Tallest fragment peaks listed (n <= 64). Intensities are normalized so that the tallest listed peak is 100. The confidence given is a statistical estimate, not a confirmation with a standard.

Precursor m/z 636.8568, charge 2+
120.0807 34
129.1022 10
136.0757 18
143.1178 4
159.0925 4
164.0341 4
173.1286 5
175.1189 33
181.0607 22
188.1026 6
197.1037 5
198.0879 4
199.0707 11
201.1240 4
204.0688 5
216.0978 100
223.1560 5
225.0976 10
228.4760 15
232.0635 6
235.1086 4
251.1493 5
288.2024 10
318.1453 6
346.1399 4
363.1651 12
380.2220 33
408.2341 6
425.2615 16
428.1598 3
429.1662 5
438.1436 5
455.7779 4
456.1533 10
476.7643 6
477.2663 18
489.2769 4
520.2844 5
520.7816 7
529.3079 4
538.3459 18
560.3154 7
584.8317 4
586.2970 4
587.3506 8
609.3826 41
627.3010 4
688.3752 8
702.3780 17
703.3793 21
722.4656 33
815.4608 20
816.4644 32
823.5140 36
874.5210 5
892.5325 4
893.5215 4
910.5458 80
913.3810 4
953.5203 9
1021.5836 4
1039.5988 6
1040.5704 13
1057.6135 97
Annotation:
y1 175.1189
y2 288.2024
y3 425.2615
y4 538.3459
y5 609.3826
y6 722.4656
y7 823.5140
y8 910.5458
y8++ 455.7779
y9 1057.6135
y9++ 529.3079
b2 216.0978
b3 363.1651
y3-NH3 408.2341
y8-H2O 892.5325
y8-NH3 893.5215
y9-H2O 1039.5988
y10-NH3++ 584.8317
b2-H2O 198.0879
b2-NH3 199.0707
b3-NH3 346.1399
a2 188.1026
internal-LH-CO 223.1560
internal-FS 235.1086
internal-LH 251.1493
F immonium 120.0807
Proposed sequence: SQFSTLALHLR (prob. 99%)
Intensity explained: 61%
Bond coverage: 9 of 10
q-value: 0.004
Protein's organism: Homo sapiens
Residues the ladder does not order: S1-Q2

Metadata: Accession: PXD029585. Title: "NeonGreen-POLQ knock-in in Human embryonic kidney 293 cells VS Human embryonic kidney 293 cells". Derived from Homo sapiens. Experimental condition: strain: HEK-293T; material: nuclear extract; extract: mNeonGreen-Trap immunoprecipitation. The proteins were cleaved with trypsin. Fragmentation by HCD; spectra measured on Orbitrap Exploris 480.